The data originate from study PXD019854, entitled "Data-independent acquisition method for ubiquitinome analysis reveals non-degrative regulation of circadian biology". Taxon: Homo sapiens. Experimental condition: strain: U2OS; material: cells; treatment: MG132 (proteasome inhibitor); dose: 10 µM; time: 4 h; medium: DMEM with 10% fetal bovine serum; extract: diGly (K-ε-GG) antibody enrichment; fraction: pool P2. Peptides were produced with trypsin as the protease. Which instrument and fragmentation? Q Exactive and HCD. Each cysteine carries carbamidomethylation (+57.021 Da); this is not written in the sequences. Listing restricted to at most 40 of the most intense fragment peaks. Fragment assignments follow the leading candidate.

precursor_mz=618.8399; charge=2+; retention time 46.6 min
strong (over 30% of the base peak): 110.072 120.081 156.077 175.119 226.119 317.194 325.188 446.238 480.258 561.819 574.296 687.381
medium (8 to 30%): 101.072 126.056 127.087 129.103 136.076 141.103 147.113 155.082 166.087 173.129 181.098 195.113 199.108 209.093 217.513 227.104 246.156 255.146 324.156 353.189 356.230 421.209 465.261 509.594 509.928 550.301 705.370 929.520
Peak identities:
175.119 y1
246.156 y2
317.194 y3
446.238 y4
574.296 y5
687.381 y6
929.520 y7
465.261 y7++
209.093 b2
550.301 b4
181.098 a2
101.072 immonium Q
Match: (pyro)-QPVK(gg)LQEAAR [near certain]
Chemical formula: C53H89N17O17
Bond coverage: 8 of 9
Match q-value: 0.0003
Protein match: TELO2-interacting protein 1 homolog (TTI1, O43156)
Position in protein: 1019-1028
Observed mass: 1235.665 Da
Stretches of unproven order: Q1-P2